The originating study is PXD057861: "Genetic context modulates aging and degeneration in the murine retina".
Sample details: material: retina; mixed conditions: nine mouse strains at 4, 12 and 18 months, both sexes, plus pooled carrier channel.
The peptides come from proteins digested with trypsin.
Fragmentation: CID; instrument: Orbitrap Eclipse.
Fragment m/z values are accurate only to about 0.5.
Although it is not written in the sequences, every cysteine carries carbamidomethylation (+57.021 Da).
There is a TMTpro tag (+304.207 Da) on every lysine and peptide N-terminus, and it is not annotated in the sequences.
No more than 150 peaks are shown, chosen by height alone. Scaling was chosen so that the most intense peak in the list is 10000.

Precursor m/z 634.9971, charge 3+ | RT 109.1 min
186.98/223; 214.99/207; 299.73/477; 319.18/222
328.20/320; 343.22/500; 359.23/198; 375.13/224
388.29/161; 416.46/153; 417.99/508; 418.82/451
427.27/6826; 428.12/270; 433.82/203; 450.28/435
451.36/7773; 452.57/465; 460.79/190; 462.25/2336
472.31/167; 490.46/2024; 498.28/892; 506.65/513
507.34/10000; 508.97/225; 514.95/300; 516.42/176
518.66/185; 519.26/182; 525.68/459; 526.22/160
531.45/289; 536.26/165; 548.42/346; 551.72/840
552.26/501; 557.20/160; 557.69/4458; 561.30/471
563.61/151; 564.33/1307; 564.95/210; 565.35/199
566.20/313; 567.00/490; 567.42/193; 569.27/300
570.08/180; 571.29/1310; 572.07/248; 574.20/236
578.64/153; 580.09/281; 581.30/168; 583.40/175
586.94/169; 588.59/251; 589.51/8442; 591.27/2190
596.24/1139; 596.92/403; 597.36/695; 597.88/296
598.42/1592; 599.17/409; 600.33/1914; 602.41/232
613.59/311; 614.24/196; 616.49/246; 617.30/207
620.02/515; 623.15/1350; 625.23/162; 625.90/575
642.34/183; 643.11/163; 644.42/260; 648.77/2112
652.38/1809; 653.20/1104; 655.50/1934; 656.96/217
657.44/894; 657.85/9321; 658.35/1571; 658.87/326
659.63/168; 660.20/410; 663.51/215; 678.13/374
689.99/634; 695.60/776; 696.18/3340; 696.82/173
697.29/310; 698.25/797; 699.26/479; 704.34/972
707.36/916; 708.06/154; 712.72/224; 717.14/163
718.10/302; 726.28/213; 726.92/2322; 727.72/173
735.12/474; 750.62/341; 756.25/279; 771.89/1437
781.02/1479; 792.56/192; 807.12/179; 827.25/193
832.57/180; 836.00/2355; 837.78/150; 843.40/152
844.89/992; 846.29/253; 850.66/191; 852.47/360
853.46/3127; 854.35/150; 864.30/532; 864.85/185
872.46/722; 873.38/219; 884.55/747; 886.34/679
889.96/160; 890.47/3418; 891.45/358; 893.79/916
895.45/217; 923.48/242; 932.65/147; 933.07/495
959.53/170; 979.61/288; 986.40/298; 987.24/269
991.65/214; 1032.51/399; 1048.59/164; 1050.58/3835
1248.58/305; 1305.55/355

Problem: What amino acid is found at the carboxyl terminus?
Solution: K, lysine.

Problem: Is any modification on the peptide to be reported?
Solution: Yes. On the peptide: oxidation on M2.

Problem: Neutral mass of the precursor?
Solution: Mass (neutral) 1901.969 Da, computed as (m/z − 1.00728) × 3.

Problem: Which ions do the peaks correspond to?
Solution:
451.36 → y1 +K
598.42 → y2 +F
657.85 → y9(2+)
589.51 → b2 +HM(ox)
1305.55 → b9
726.92 → b10(2+) +F
571.29 → b2-H2O
561.30 → a2
462.25 → b5(2+) or y5(2+)

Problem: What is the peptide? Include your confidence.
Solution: HM(ox)NGYGSHTFK 95%

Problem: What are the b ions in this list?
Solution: b2, b9 and b10.

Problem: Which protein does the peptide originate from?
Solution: Catalase (Cat, P24270), residues 211 to 221 (shared; other genes: 1).

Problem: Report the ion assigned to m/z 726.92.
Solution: The ion b10(2+) accounts for m/z 726.92: the first 10 residues (HMNGYGSHTF), charge 2+.

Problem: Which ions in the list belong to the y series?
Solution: y1, y2 and y9.